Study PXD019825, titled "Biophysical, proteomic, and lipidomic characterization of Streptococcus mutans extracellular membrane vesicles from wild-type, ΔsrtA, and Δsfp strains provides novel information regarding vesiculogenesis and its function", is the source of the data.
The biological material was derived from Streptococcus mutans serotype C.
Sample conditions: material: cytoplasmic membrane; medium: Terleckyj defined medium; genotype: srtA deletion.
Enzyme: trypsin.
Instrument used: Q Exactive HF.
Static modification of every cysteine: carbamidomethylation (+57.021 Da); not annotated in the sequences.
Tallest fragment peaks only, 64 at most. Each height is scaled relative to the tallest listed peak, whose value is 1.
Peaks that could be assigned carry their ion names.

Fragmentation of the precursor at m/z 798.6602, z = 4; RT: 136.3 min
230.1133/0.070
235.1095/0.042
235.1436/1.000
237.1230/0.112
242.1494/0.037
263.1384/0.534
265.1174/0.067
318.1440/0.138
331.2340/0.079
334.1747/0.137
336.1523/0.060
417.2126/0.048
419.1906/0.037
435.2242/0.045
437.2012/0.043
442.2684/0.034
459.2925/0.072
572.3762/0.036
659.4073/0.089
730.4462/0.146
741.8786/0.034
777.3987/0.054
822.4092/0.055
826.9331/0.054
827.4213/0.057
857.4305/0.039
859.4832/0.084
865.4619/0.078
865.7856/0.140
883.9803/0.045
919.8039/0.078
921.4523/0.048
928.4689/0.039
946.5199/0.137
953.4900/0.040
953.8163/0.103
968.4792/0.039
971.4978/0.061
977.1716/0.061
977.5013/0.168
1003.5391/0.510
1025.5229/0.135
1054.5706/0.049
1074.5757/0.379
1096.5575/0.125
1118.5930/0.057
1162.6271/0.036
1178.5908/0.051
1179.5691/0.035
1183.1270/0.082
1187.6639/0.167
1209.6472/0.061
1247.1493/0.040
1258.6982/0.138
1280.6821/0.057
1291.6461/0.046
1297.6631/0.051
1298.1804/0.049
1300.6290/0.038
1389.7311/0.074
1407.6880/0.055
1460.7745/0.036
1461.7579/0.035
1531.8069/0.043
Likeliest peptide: not identified
Measured neutral mass: 3190.612 Da